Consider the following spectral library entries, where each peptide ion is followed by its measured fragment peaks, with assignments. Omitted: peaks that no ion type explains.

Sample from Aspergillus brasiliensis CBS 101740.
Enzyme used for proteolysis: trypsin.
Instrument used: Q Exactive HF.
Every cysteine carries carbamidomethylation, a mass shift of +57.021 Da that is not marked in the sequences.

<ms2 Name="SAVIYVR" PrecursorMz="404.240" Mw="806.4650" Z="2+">
<productMz>60.05 72.08 86.10 112.09 131.08 136.08 143.12 159.08 171.11 175.12 185.16 213.16 257.16 258.14 263.14 274.19 277.15 376.22 420.22 437.25 550.33 649.40</productMz>
<intensity>84 888 350 37 999 135 126 599 40 407 326 111 140 188 67 108 57 41 102 674 878 328</intensity>
<ion>"a1" "immonium V" "immonium L/I" "immonium R-NH3" "a2" "immonium Y" "internal AV-CO" "b2" "internal AV" "y1" "internal VI-CO" "internal VI" "y2-NH3" "b3" "internal YV" "y2" "internal IY" "internal VIY" "y3-NH3" "y3" "y4" "y5"</ion>
</ms2>
Certainty: 99%

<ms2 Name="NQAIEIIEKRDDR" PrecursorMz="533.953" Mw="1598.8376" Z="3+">
<productMz>175.12 226.08 243.11 290.14 522.79 578.31 587.32 643.86 679.37</productMz>
<intensity>999 516 386 777 246 254 411 931 970</intensity>
<ion>"y1" "b2-NH3" "b2" "y2" "y8^2+" "y9-H2O^2+" "y9^2+" "y10^2+" "y11^2+"</ion>
</ms2>
Certainty: 99%